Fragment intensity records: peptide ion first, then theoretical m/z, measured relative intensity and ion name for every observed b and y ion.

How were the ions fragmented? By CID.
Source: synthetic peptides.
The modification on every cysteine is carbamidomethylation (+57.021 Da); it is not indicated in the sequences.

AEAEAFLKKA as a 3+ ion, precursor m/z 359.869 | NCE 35
201.087 13 b2
218.150 1 y2
230.168 1 y4++
272.124 1 b3
303.702 1 y5++
339.221 3 y6++
346.245 1 y3
401.167 1 b4
403.742 3 y7++
430.729 1 b8++
439.261 100 y8++
459.329 1 y4
472.204 1 b5
494.777 4 b9++
503.782 9 y9++
606.397 1 y5
619.272 1 b6
677.434 1 y6
732.356 1 b7
806.477 1 y7
860.451 1 b8

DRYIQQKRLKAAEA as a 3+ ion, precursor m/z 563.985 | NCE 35
218.103 1 b3++
219.098 6 y2
245.137 1 y5++
272.135 12 b2
290.135 3 y3
338.674 8 b5++
361.172 3 y4
379.730 2 y7++
402.704 3 b6++
435.199 10 b3
443.777 11 y8++
489.267 8 y5
507.806 12 y9++
544.802 25 b8++
548.283 36 b4
571.836 4 y10++
601.344 20 b9++
602.351 9 y6
628.378 10 y11++
665.391 73 b10++
676.341 22 b5
700.910 88 b11++
709.909 28 y12++
736.428 100 b12++
758.452 26 y7
800.950 25 b13++
804.400 11 b6
886.547 4 y8
932.495 3 b7
1014.605 2 y9
1088.596 1 b8
1142.664 1 y10
1201.680 1 b9
1329.775 1 b10
1418.811 1 y12

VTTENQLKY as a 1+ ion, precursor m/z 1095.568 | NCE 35
310.176 1 y2
423.260 9 y3
431.214 4 b4
545.257 14 b5
551.319 19 y4
665.362 41 y5
673.315 41 b6
786.399 100 b7
794.404 13 y6
895.452 36 y7
914.494 33 b8
996.500 6 y8

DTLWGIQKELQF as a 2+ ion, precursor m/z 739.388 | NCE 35
217.082 1 b2
294.145 8 y2
330.166 2 b3
396.716 1 y6++
407.229 2 y3
453.258 1 y7++
516.245 6 b4
536.271 21 y4
536.277 21 b9++
573.267 3 b5
574.809 7 y9++
592.819 44 b10++
631.351 3 y10++
656.848 100 b11++
664.366 8 y5
681.874 1 y11++
686.351 12 b6
792.425 11 y6
814.409 6 b7
905.509 3 y7
942.504 4 b8
962.531 17 y8
1071.547 22 b9
1148.610 3 y9
1184.631 38 b10
1261.694 1 y10
1312.690 2 b11

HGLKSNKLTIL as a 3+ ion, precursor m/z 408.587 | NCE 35
132.102 14 y1
195.088 4 b2
218.637 1 b4++
245.186 5 y2
262.153 1 b5++
294.210 1 y5++
308.172 2 b3
319.174 1 b6++
346.234 1 y3
351.231 1 y6++
383.222 4 b7++
436.267 4 b4
439.764 16 b8++
458.795 1 y8++
459.318 1 y4
490.288 24 b9++
515.337 3 y9++
543.848 13 y10++
546.830 100 b10++
587.413 1 y5
637.342 1 b6
701.456 1 y6
765.437 1 b7
788.488 1 y7
878.521 1 b8
916.583 1 y8
979.568 1 b9

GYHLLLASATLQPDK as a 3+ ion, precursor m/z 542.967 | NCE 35
221.092 1 b2
236.121 1 b4++
244.129 2 y4++
262.140 2 y2
292.663 1 b5++
300.671 5 y5++
349.205 3 b6++
351.195 13 y6++
358.151 6 b3
359.193 80 y3
384.724 30 b7++
386.714 10 y7++
428.240 17 b8++
430.230 28 y8++
463.758 65 b9++
465.748 14 y9++
471.235 5 b4
487.251 70 y4
514.282 70 b10++
522.290 5 y10++
570.824 50 b11++
578.832 3 y11++
584.319 4 b5
600.335 44 y5
634.854 100 b12++
635.374 100 y12++
683.380 8 b13++
697.403 16 b6
701.383 79 y6
740.893 32 b14++
768.440 30 b7
772.420 12 y7
785.435 2 y14++
855.472 9 b8
859.452 11 y8
926.509 4 b9
930.489 1 y9
1027.557 4 b10
1140.641 1 b11
1268.700 1 b12
1269.741 1 y12

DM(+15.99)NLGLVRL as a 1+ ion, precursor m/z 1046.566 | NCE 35
377.113 1 b3
387.271 1 y3
490.197 1 b4
500.355 2 y4
547.218 1 b5
557.377 2 y5
660.302 1 b6
670.461 3 y6
759.371 1 b7
784.504 4 y7
915.472 19 b8
931.539 100 y8

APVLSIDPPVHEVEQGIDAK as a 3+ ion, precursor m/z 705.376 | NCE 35
218.150 5 y2
252.145 1 y5++
268.166 6 b3
316.174 2 y6++
333.177 4 y3
380.695 1 y7++
381.250 12 b4
430.230 2 y8++
446.261 2 y4
468.282 5 b5
503.282 3 y5
563.280 21 y10++
563.816 21 b11++
581.366 5 b6
612.815 4 y11++
628.338 7 b12++
631.341 5 y6
661.341 8 y12++
677.872 9 b13++
696.393 58 b7
709.867 64 y13++
742.393 4 b14++
760.384 7 y7
767.381 29 y14++
793.445 5 b8
806.422 5 b15++
823.923 36 y15++
834.933 2 b16++
859.452 9 y8
867.439 100 y16++
891.475 2 b17++
923.981 67 y17++
948.989 6 b18++
973.515 36 y18++
984.507 2 b19++
988.495 8 y9
989.567 7 b10
1022.042 1 y19++
1125.553 6 y10
1126.625 4 b11
1224.622 1 y11
1255.668 1 b12
1321.675 1 y12
1354.737 1 b13
1418.727 1 y13
1483.779 1 b14
1533.754 1 y14
1611.838 1 b15

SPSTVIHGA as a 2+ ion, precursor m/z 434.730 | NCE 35
147.076 3 y2
185.092 59 b2
199.113 1 y4++
272.124 7 b3
284.135 20 y3
299.171 2 y6++
342.687 14 y7++
361.695 19 b7++
373.172 14 b4
390.206 42 b8++
391.214 100 y8++
397.219 50 y4
472.240 13 b5
496.288 41 y5
585.324 7 b6
597.336 35 y6
684.367 84 y7
722.383 6 b7
779.405 1 b8
781.420 2 y8

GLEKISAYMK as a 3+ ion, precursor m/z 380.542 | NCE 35
147.113 1 y1
171.113 9 b2
221.112 1 y3++
256.630 2 y4++
271.171 2 b5++
278.153 4 y2
300.147 6 y5++
300.155 6 b3
314.687 2 b6++
350.205 3 b7++
356.689 2 y6++
420.736 4 y7++
428.250 1 b4
441.217 6 y3
485.257 100 y8++
497.257 1 b9++
512.254 5 y4
541.334 4 b5
599.286 2 y5
628.366 1 b6
699.404 1 b7
712.370 1 y6
862.467 1 b8